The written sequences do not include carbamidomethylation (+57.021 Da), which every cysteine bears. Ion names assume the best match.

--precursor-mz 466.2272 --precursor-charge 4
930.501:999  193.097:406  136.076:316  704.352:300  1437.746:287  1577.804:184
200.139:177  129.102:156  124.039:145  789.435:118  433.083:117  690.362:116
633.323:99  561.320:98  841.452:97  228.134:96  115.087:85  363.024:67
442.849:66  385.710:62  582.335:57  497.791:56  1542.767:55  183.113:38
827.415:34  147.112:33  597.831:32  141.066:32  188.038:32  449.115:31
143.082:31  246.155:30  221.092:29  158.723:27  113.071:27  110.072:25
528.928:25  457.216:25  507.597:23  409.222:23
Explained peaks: 147.11 [y1 +K], 582.34 [y5], 497.79 [y9^2], 597.83 [y11^2 +AE], 1437.75 [y14 +GDA], 528.93 [y15^3 +M(ox)], 221.09 [b2 +GY], 129.10 [y1-H2O], 1577.80 [y16-CH4SO], 193.10 [a2], 110.07 [imm. H], 136.08 [imm. Y]
ID: GYGM(ox)GDAAEGKNIAHQVK
Estimated probability: 90%
Could also be: n/a
Molecular formula: C78H124N24O27S
Matched intensity: 35%
Bond coverage: 7 of 17
Protein: Pyruvate dehydrogenase E1 component (aceE, P0AFG9)
Location: 394-411
Species: Escherichia coli
Measured neutral mass: 1860.880 Da

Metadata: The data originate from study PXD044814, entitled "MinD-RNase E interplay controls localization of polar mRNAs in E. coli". The biological material was derived from Escherichia coli. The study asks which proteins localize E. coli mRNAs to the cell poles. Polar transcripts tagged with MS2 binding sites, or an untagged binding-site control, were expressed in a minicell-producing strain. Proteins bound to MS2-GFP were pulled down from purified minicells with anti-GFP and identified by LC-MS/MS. Recorded for this sample: strain: chi1488 (minicell-producing); material: minicells (cell poles); extract: anti-GFP pull-down of MS2-GFP-bound RNA, on-bead tryptic digest. The proteins were cleaved with trypsin. Note that the instrument was Q Exactive Plus. Peaks come from MaxQuant's processed lists, in which most multiply charged fragments are given as 1+.